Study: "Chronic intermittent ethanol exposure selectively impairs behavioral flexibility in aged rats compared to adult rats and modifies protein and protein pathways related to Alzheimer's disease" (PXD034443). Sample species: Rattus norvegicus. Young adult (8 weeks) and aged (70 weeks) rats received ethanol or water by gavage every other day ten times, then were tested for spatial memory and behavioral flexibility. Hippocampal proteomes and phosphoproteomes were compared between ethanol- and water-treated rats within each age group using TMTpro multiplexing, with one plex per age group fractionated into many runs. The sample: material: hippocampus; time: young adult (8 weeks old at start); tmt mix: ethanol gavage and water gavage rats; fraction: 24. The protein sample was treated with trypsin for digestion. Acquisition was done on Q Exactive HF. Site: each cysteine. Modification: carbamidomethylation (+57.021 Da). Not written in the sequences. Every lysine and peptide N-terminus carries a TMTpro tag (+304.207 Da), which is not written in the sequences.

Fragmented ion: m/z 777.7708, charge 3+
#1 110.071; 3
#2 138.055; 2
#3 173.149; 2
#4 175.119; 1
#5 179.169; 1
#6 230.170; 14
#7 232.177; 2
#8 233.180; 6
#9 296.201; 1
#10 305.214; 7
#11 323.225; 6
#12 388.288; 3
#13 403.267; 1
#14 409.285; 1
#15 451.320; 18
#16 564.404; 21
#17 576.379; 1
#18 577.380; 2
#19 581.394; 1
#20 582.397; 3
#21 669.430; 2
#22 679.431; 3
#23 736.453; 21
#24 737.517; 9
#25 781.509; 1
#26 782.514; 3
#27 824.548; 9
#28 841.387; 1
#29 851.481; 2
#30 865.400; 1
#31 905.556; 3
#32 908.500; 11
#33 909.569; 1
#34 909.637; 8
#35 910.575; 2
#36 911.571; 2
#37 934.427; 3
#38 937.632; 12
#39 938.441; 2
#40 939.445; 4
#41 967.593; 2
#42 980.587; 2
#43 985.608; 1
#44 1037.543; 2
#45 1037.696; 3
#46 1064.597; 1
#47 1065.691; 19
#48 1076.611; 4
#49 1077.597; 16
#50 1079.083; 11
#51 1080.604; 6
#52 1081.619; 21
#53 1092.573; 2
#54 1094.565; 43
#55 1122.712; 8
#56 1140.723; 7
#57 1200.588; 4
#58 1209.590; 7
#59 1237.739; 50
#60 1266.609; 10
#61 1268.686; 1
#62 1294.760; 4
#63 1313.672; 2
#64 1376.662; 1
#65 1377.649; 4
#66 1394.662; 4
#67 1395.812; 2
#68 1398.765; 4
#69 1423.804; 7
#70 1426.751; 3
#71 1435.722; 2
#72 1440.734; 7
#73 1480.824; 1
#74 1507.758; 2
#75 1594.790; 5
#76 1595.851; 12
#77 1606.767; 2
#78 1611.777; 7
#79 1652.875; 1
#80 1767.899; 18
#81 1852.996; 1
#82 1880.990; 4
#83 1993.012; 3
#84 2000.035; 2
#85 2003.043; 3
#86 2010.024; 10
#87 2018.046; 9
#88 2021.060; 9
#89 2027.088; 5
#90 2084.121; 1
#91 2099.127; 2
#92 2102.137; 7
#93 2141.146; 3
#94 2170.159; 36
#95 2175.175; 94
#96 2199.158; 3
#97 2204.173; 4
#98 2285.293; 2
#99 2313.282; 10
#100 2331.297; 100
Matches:
#1 KSIQGDGEGDGDLK	0.99
Formula: C81[13C]21H170N20[15N]6O34
Monoisotopic mass: 2330.2899 Da
Mass error: +0.3 ppm
Bond coverage: 13 of 13
From protein: Beta-soluble NSF attachment protein (Napb, P85969)
Organism: Rattus norvegicus
Precursor neutral mass: 2330.291 Da
Order taken from the database: none
Peak identities: 2331.30 precursor, 1237.74 b6, 1094.57 y8, 736.45 y4, 564.40 y2, 1065.69 b4, 1767.90 b12, 451.32 y1, 1595.85 b10, 937.63 b3, 908.50 y6, 1266.61 y10, 737.52 b1, 824.55 b2, 1122.71 b5, 909.64 a3, 1423.80 b8, 1209.59 y9, 305.21 cleaved tag, 1594.79 y13, 1294.76 b7, 1880.99 b13, 1377.65 y11-NH3, 1394.66 y11, 1037.70 a4, 679.43 y3, 1037.54 y7, 1395.81 a8, 851.48 y5, 1507.76 y12, 1652.88 b11, 1480.82 b9, 1376.66 y11-H2O, 1853.00 a13